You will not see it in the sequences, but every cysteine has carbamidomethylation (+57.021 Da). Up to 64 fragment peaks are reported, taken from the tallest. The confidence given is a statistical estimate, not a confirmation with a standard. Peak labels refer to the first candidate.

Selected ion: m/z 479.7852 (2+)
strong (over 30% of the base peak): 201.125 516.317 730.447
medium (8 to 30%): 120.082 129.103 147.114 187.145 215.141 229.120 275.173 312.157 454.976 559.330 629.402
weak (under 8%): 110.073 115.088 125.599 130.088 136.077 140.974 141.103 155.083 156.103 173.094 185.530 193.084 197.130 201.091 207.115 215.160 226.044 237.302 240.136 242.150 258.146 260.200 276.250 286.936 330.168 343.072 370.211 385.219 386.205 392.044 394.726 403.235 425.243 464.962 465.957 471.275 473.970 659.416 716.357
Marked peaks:
147.114	y1
275.173	y2
403.235	y3
516.317	y4
629.402	y5
730.447	y6
229.120	b2
330.168	b3
129.103	y1-H2O
130.088	y1-NH3
258.146	y2-NH3
385.219	y3-H2O
386.205	y3-NH3
312.157	b3-H2O
425.243	b4-H2O
201.125	a2
471.275	precursor-NH3++
187.145	int. IT-CO
197.130	int. IT-H2O
215.141	int. IT
242.150	int. LQ
370.211	int. LQQ
Rank 1: DITILQQK
Match probability: 0.99
Mods: none
Mass error: +6.6 ppm
Share of listed intensity explained: 73%

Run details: Organism of origin: Homo sapiens. The enzyme used for digestion was trypsin. Precursor fragmentation: HCD.